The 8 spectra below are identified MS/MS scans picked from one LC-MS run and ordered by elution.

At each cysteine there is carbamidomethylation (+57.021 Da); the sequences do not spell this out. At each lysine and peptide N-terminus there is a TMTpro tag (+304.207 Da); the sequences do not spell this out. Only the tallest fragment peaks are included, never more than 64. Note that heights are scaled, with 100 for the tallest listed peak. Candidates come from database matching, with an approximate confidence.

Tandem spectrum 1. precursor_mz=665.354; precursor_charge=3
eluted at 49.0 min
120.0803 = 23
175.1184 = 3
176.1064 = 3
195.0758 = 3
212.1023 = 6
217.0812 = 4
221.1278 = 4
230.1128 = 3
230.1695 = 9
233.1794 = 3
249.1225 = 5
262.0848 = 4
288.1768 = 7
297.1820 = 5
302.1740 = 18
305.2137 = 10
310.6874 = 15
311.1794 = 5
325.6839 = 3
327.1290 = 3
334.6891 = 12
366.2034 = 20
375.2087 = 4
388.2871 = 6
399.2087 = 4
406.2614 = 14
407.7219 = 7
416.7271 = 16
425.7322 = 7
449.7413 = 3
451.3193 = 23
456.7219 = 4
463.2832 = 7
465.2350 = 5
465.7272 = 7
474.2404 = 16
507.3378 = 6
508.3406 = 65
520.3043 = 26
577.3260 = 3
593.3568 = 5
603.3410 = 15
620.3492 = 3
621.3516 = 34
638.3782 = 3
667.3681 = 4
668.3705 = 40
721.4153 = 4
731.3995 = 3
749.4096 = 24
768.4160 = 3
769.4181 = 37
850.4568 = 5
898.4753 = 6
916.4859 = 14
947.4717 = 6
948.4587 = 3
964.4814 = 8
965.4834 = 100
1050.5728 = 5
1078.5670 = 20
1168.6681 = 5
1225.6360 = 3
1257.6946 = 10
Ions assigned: 451.3193 (y1 +K), 508.3406 (y2 +G), 668.3705 (y3 +C), 334.6891 (y3 2+), 769.4181 (y4 +T), 916.4859 (y5 +F), 406.2614 (b1 +T), 463.2832 (b2 +G), 520.3043 (b3 +G), 621.3516 (b4 +T), 749.4096 (b5 +Q), 850.4568 (b6 +T), 965.4834 (b7 +D), 1078.5670 (b8 +L), 1225.6360 (b9 +F), 898.4753 (y5-H2O), 449.7413 (y5-H2O 2+), 603.3410 (b4-H2O), 731.3995 (b5-H2O), 947.4717 (b7-H2O), 948.4587 (b7-NH3), 593.3568 (a4), 721.4153 (a5), 1050.5728 (a8), 212.1023 (internal TQ-H2O), 217.0812 (internal TD), 221.1278 (internal FT-CO), 230.1128 (internal TQ), 249.1225 (internal FT), 262.0848 (internal TC), 120.0803 (Imm-F), 305.2137 (whole tag)
Rank 1: TGGTQTDLFTCGK
Certainty: 99%
Monoisotopic mass: 1993.0436 Da

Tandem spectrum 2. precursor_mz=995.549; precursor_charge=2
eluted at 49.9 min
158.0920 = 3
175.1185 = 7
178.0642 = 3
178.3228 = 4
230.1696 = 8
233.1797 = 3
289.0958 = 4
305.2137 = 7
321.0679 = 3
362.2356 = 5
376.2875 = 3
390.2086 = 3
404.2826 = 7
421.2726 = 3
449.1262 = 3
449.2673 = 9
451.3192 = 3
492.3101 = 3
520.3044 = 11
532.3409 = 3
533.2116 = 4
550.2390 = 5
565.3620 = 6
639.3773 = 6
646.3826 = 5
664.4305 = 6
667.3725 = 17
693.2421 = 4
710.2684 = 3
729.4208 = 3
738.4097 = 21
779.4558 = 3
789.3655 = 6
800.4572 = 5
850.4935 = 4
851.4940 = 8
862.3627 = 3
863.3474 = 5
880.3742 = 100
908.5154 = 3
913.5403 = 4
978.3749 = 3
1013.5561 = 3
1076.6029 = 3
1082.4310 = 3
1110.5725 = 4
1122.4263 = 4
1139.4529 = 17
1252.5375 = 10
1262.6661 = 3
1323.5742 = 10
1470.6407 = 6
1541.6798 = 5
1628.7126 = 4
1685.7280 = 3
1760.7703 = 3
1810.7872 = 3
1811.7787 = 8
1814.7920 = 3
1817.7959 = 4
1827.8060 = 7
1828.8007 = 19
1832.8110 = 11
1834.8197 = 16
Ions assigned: 451.3192 (y1 +K), 565.3620 (y3 +GG), 664.4305 (y4 +V), 779.4558 (y5 +D), 850.4935 (y6 +A), 1013.5561 (y7 +Y), 404.2826 (b1 +V), 532.3409 (b2 +Q), 646.3826 (b3 +N), 729.4208 (b4-CH4SO), 800.4572 (b5-CH4SO), 913.5403 (b6-CH4SO), 1076.6029 (b7-CH4SO), 1262.6661 (b9-CH4SO), 376.2875 (a1), 305.2137 (whole tag)
Rank 1: VQNM[Oxidation]ALYADVGGK
Certainty: 90%
Monoisotopic mass: 1989.0850 Da

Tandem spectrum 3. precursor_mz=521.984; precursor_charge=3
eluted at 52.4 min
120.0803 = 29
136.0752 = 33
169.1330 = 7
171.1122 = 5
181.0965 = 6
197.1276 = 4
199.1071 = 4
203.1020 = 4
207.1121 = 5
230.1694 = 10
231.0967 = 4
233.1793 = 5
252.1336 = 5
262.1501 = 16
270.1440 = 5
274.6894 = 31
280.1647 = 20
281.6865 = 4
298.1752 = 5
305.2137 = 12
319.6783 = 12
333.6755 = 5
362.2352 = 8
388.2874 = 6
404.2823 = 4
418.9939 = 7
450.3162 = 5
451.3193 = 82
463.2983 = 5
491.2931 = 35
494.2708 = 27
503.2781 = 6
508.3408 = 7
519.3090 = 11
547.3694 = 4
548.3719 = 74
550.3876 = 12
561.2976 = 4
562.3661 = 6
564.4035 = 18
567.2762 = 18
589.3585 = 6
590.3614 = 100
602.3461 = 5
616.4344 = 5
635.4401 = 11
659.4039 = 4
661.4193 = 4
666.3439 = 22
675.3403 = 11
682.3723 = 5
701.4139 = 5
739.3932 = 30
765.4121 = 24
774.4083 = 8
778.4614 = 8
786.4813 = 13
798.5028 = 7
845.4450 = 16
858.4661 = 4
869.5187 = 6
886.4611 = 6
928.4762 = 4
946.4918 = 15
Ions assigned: 451.3193 (y1 +K), 548.3719 (y2 +P), 274.6894 (y2 2+), 778.4614 (y4 +TE), 491.2931 (b1 +W), 590.3614 (b2 +V), 786.4813 (b4 +PV), 659.4039 (y3-H2O), 869.5187 (b5-H2O), 463.2983 (a1), 562.3661 (a2), 169.1330 (internal VP-CO), 197.1276 (internal VP), 203.1020 (internal TE-CO), 231.0967 (internal TE), 280.1647 (internal PVT-H2O), 298.1752 (internal PVT), 305.2137 (whole tag)
Rank 1: WVPVTEPK
Certainty: 99%
Monoisotopic mass: 1562.9318 Da

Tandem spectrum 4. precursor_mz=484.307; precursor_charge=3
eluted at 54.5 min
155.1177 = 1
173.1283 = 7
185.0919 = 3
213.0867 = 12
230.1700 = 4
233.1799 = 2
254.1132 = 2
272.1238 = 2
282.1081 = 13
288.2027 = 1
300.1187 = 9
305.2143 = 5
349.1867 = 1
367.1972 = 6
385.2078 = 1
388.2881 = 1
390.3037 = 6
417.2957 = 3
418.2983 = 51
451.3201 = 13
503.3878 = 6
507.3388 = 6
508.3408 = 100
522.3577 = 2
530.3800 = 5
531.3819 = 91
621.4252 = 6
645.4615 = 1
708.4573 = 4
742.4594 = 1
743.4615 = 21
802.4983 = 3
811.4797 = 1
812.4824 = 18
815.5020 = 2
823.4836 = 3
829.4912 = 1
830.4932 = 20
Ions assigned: 451.3201 (y1 +K), 508.3408 (y2 +G), 621.4252 (y3 +I), 708.4573 (y4 +S), 823.4836 (y5 +D), 418.2983 (b1 +L), 531.3819 (b2 +I), 743.4615 (b4 +PD), 830.4932 (b5 +S), 812.4824 (b5-H2O), 390.3037 (a1), 503.3878 (a2), 802.4983 (a5), 185.0919 (internal PD-CO), 213.0867 (internal PD), 282.1081 (internal PDS-H2O), 300.1187 (internal PDS), 305.2143 (whole tag)
Rank 1: LIPDSIGK
Certainty: 99%
Monoisotopic mass: 1449.9052 Da

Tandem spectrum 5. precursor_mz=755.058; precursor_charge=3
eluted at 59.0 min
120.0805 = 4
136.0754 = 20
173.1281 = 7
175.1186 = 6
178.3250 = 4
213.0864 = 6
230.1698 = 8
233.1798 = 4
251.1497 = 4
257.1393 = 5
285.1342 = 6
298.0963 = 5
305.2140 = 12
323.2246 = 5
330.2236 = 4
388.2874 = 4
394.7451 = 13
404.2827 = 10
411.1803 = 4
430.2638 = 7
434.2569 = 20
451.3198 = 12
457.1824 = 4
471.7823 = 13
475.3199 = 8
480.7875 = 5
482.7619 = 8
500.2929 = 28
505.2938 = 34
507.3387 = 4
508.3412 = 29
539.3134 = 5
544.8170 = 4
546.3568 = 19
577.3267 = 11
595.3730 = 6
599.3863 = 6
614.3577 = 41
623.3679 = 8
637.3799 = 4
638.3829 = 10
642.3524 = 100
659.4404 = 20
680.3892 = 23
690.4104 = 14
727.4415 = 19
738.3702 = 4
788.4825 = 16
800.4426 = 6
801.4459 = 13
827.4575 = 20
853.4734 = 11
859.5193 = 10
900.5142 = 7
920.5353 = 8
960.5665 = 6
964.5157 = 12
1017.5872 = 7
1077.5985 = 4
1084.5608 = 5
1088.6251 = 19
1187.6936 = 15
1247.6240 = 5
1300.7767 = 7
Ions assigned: 175.1186 (y1 +R), 599.3863 (y5), 577.3267 (b3 +GNT), 690.4104 (b4 +L), 853.4734 (b5 +Y), 1084.5608 (y10-CH4SO), 1247.6240 (y11-CH4SO), 136.0754 (Imm-Y), 305.2140 (whole tag)
Rank 1: GNTLYVYGEDM[Oxidation]TPTLLR
Certainty: 90%
Monoisotopic mass: 2262.1527 Da
Likely co-fragmented peptide: FSVYVTESQPDLSGK (3+), giving 451.3198 (y1), 508.3412 (y2), 539.3134 (b2), 595.3730 (y3), 638.3829 (b3), 801.4459 (b4), 900.5142 (b5), 920.5353 (y6)

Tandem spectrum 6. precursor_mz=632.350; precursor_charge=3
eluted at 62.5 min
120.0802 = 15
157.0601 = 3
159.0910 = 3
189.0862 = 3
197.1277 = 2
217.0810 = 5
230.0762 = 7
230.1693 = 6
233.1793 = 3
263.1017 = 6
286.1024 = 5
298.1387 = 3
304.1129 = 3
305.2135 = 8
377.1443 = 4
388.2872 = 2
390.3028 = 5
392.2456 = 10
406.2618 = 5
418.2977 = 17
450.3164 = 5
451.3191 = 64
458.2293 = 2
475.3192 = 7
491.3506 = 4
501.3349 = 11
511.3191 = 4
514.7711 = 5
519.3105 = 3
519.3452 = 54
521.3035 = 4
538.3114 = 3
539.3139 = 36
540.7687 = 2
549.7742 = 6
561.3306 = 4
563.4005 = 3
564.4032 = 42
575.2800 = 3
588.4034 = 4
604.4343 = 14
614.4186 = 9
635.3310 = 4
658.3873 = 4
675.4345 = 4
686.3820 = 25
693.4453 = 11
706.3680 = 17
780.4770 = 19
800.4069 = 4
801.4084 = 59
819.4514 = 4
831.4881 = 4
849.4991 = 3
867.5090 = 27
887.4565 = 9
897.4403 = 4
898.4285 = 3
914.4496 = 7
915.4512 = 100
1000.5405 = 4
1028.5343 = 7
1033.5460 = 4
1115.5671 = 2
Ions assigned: 451.3191 (y1 +K), 564.4032 (y2 +L), 693.4453 (y3 +E), 780.4770 (y4 +S), 867.5090 (y5 +S), 392.2456 (b1 +S), 539.3139 (b2 +F), 686.3820 (b3 +F), 801.4084 (b4 +D), 915.4512 (b5 +N), 1028.5343 (b6 +I), 1115.5671 (b7 +S), 675.4345 (y3-H2O), 849.4991 (y5-H2O), 521.3035 (b2-H2O), 897.4403 (b5-H2O), 898.4285 (b5-NH3), 511.3191 (a2), 658.3873 (a3), 887.4565 (a5), 1000.5405 (a6), 189.0862 (internal SE-CO), 217.0810 (internal SE), 230.0762 (internal DN), 263.1017 (internal FD), 286.1024 (internal SSE-H2O), 304.1129 (internal SSE), 377.1443 (internal FDN), 120.0802 (Imm-F), 305.2135 (whole tag)
Rank 1: SFFDNISSELK
Certainty: 99%
Monoisotopic mass: 1894.0333 Da

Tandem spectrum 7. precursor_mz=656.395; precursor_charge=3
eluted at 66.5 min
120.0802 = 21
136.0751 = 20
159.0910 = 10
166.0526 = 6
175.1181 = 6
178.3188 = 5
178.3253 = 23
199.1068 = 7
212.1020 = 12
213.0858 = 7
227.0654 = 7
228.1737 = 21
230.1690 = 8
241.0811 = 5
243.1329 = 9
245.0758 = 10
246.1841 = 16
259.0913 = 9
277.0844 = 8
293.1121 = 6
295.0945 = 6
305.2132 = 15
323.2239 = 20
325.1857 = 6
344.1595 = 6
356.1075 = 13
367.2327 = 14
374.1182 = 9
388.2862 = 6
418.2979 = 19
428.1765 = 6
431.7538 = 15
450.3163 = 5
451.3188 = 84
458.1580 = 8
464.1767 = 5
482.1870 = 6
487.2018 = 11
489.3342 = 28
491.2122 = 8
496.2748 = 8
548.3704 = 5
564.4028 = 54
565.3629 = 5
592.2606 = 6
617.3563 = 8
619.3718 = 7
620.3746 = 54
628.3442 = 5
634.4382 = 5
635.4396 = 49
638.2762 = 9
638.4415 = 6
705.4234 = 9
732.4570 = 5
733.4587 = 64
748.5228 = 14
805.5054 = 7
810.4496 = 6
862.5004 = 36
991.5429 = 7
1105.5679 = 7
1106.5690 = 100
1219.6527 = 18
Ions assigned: 451.3188 (y1 +K), 564.4028 (y2 +L), 635.4396 (y3 +A), 748.5228 (y4 +L), 418.2979 (b1 +L), 489.3342 (b2 +A), 620.3746 (b3 +M), 733.4587 (b4 +L), 862.5004 (b5 +E), 991.5429 (b6 +E), 1106.5690 (b7 +D), 1219.6527 (b8 +L), 227.0654 (internal ED-H2O), 241.0811 (internal EE-H2O), 243.1329 (internal LE), 245.0758 (internal ED), 259.0913 (internal EE), 356.1075 (internal EED-H2O), 374.1182 (internal EED), 487.2018 (internal LEED), 305.2132 (whole tag)
Rank 1: LAMLEEDLLALK
Certainty: 99%
Monoisotopic mass: 1966.1670 Da

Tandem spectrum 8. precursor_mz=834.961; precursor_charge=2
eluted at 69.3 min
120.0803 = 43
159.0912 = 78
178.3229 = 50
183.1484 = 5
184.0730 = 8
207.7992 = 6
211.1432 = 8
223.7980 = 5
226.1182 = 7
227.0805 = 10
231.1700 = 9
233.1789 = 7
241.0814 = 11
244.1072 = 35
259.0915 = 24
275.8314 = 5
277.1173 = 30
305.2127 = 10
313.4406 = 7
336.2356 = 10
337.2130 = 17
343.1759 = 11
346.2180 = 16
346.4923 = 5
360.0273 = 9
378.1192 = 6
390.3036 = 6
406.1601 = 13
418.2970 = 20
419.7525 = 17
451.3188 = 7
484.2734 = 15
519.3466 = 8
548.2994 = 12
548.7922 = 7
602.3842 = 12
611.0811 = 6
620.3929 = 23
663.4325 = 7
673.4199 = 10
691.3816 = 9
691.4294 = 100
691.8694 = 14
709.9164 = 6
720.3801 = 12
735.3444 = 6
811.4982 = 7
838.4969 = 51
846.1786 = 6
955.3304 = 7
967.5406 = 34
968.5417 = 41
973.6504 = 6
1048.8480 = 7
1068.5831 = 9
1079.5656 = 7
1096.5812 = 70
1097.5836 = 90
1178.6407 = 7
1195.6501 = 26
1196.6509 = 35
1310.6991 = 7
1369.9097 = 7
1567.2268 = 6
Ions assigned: 231.1700 (y2 +VI), 418.2970 (b1 +L), 519.3466 (b2 +T), 620.3929 (b3 +T), 691.4294 (b4 +A), 838.4969 (b5 +F), 967.5406 (b6 +E), 1096.5812 (b7 +E), 1195.6501 (b8 +V), 602.3842 (b3-H2O), 673.4199 (b4-H2O), 390.3036 (a1), 663.4325 (a4), 1068.5831 (a7), 241.0814 (internal EE-H2O), 244.1072 (internal WG), 259.0915 (internal EE), 277.1173 (internal FE), 343.1759 (internal VWG), 406.1601 (internal FEE), 120.0803 (Imm-F), 159.0912 (Imm-W), 305.2127 (whole tag), 968.5417 (b6 isotope), 1097.5836 (b7 isotope), 1196.6509 (b8 isotope)
Rank 1: LTTAFEEVWGVI
Certainty: 99%
Monoisotopic mass: 1667.9095 Da

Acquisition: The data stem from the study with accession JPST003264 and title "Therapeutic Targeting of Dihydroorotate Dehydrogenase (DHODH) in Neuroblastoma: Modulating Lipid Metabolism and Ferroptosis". Sampled organism(s): Homo sapiens. Conditions of this sample: strain: SK-N-BE(2)C; material: cells; medium: DMEM with 10% fetal bovine serum; mixed conditions: Regorafenib vs DMSO vehicle, DHODH shRNA knockdown vs LacZ control; fraction: fraction 7. The peptides come from proteins digested with trypsin. Fragmentation: HCD; instrument: Orbitrap Fusion Lumos.